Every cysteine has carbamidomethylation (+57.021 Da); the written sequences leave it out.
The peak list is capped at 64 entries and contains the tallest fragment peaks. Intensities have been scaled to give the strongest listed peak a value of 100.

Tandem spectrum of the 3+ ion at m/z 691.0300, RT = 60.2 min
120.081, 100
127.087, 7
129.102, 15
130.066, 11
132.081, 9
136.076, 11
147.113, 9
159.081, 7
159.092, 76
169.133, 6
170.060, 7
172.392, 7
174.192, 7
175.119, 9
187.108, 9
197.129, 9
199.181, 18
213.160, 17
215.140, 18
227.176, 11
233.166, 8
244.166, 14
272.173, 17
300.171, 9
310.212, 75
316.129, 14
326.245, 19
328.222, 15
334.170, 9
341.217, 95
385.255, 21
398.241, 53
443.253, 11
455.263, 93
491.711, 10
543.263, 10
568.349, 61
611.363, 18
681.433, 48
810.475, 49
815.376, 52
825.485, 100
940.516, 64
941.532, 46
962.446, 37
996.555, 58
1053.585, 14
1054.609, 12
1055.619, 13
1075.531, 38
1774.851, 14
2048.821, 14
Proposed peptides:
1. RVSNDN(deam)QFLWELIGGPPK [less likely, 30%]
2. RVSN(deam)DNQFLWELIGGPPK [less likely, 30%]
3. RVSNDNQ(deam)FLWELIGGPPK [less likely, 25%]
Source protein: Thrombospondin-2 (THBS2, P35442) | Protein positions: 296-313
Peak labels under the best match:
ion	m/z
b2-NH3 2+	120.081
y1-H2O	129.102
y1	147.113
immonium W	159.092
internal-VS	187.108
internal-LI-CO	199.181
internal-LI	227.176
y2	244.166
internal-LW	300.171
internal-WE	316.129
y3	341.217
y4	398.241
y5	455.263
y6	568.349
y7	681.433
y8	810.475
b7	815.376
b8	962.446
y9	996.555
b9	1075.531

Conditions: Organism: Homo sapiens. Enzymatic digestion was performed using trypsin. Method used for fragmentation: HCD.